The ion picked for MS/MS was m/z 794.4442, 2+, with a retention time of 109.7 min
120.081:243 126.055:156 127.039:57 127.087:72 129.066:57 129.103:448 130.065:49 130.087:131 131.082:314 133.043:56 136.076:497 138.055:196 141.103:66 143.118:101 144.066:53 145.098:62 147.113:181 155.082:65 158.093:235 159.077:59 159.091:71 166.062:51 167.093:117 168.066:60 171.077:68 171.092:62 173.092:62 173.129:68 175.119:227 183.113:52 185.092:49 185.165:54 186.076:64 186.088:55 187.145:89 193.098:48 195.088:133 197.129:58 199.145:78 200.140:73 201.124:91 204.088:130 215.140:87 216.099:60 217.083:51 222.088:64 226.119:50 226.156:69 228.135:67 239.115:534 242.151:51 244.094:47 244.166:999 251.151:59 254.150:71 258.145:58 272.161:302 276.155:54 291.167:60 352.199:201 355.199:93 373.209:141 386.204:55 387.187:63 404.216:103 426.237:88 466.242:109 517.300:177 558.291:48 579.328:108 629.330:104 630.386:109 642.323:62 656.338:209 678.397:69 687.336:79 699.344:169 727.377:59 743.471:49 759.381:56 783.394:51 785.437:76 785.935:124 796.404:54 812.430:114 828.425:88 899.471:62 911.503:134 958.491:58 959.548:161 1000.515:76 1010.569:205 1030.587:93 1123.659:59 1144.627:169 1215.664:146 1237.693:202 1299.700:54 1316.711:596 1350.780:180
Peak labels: 147.113 y1 +K, 276.155 y2 +E, 404.216 y3 +Q, 517.300 y4 +I, 630.386 y5 +I, 743.471 y6 +I, 959.548 y8 +SE, 1030.587 y9 +A, 1144.627 y10 +N, 1215.664 y11 +A, 1316.711 y12 +T, 159.077 b1 +(+57.02)-T, 272.161 b2 +I, 373.209 b3 +T, 558.291 b5 +AN, 629.330 b6 +A, 958.491 b9 +SEI, 129.103 y1-H2O, 130.087 y1-NH3, 258.145 y2-H2O, 386.204 y3-H2O, 387.187 y3-NH3, 254.150 b2-H2O, 355.199 b3-H2O, 426.237 b4-H2O, 131.082 a1, 244.166 a2, 785.437 prec-H2O++, 785.935 prec-H2O++ isotope
Proposed peptide: (+57.02)-TITANASEIIIQEK
Assignment confidence: 0.80

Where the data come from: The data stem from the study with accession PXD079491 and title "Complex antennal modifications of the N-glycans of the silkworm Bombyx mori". Sample organism: Bombyx mori. Sample conditions: extract: HILIC glycopeptide enrichment, trypsin in-solution digest. The digesting enzyme was trypsin. Data were collected with HCD fragmentation on Q Exactive HF.